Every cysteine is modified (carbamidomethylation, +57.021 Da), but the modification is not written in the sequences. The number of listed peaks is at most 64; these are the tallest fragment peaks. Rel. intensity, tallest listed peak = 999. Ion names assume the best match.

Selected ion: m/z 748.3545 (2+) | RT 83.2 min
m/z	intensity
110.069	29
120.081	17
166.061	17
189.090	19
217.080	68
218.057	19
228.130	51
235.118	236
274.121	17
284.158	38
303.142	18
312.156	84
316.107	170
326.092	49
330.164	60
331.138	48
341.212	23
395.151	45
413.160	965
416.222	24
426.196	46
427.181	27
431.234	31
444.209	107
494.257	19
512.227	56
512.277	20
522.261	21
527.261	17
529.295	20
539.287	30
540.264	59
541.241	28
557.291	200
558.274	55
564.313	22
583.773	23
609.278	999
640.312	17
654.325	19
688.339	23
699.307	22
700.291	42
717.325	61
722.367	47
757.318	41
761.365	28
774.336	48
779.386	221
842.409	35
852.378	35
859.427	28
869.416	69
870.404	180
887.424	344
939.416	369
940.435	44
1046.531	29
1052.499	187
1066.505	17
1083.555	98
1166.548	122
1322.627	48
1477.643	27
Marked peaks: {"110.069": "imm. H", "189.090": "a2", "217.080": "b2", "218.057": "internal-CG", "235.118": "internal-PH", "274.121": "internal-LC", "312.156": "b3-H2O", "316.107": "y2", "330.164": "b3", "395.151": "y3-H2O", "413.160": "y3", "426.196": "b4-H2O", "427.181": "b4-NH3", "444.209": "b4", "512.227": "y4", "529.295": "a5", "539.287": "b5-H2O", "540.264": "b5-NH3", "557.291": "b5", "583.773": "y10^2", "609.278": "y5", "640.312": "y11^2", "699.307": "b6-H2O", "700.291": "b6-NH3", "717.325": "b6", "722.367": "y6", "757.318": "b7-NH3", "774.336": "b7", "779.386": "y7", "859.427": "a8", "869.416": "b8-H2O", "870.404": "b8-NH3", "887.424": "b8", "939.416": "y8", "1052.499": "y9", "1066.505": "b10-NH3", "1083.555": "b10", "1166.548": "y10"}
Sequence: DTLNLCGIPVPHC, firm, 99%
Molecular formula: C63H102N18O20S2
Precursor error: -1.0 ppm
Matched intensity: 87%
Backbone bonds with an ion: 10 of 12
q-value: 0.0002
Neutral mass: 1494.694 Da

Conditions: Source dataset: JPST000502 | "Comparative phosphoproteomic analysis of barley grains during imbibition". Conditions of this sample: organism: Hordeum vulgare; strain: Golden Promise; material: embryo; extract: phosphopeptide enrichment (HAMMOC, titania). Cleavage enzyme: trypsin. Instrument of acquisition: TripleTOF 5600.